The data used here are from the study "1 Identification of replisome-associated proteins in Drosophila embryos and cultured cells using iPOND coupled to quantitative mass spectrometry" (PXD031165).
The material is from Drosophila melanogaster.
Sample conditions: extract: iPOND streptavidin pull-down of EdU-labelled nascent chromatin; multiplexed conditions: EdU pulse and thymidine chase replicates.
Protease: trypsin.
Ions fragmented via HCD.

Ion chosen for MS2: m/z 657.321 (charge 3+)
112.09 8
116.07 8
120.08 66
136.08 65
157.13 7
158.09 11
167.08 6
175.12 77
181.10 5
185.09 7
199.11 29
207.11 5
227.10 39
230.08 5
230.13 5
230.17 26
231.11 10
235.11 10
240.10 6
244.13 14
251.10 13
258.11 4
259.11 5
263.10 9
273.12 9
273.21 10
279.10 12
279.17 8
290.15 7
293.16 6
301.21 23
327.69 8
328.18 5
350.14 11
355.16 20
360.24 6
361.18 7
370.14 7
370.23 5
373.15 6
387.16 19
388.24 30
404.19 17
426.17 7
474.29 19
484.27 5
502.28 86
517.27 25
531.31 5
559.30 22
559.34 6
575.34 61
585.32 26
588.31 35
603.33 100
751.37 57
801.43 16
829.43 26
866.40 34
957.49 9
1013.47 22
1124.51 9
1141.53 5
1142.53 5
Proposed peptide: (+229.16)-ASNTPEQFDYAINDR (prob. 0.99)
Elemental formula: C82[13C]4H129N22[15N]O30 | Matched intensity: 89% | From protein: ATPase family AAA domain-containing protein 3A homolog (bor, Q9VEX6) | Observed mass: 1968.941 Da | Specificity: one end was not made by the enzyme | Order not fixed by the main ion series: P5-E6
Ion assignments:
112.09 8 imm(R-17)
116.07 8 unknown
120.08 66 imm(F)
136.08 65 imm(Y)
157.13 7 unknown
158.09 11 y1-17
167.08 6 unknown
175.12 77 y1
181.10 5 int. TP-18
185.09 7 unknown
199.11 29 int. TP
207.11 5 int. YA-28
227.10 39 int. PE
230.08 5 int. ND
230.13 5 unknown
230.17 26 intact tag
231.11 10 unknown
235.11 10 int. YA
240.10 6 int. EQ-18
244.13 14 unknown
251.10 13 int. DY-28
258.11 4 int. EQ
259.11 5 unknown
263.10 9 int. FD
273.12 9 y2-17
273.21 10 a1
279.10 12 int. DY
279.17 8 unknown
290.15 7 y2
293.16 6 unknown
301.21 23 b1
327.69 8 unknown
328.18 5 unknown
350.14 11 int. DYA
355.16 20 int. PEQ
360.24 6 a2
361.18 7 unknown
370.14 7 unknown
370.23 5 b2-18
373.15 6 unknown
387.16 19 y3-17
388.24 30 b2
404.19 17 y3
426.17 7 int. FDY
474.29 19 a3
484.27 5 b3-18
502.28 86 b3
517.27 25 y4
531.31 5 unknown
559.30 22 unknown
559.34 6 unknown
575.34 61 a4
585.32 26 b4-18
588.31 35 y5
603.33 100 b4
751.37 57 y6
801.43 16 a6
829.43 26 b6
866.40 34 y7
957.49 9 b7
1013.47 22 y8
1124.51 9 y9-17
1141.53 5 y9
1142.53 5 y9 M+1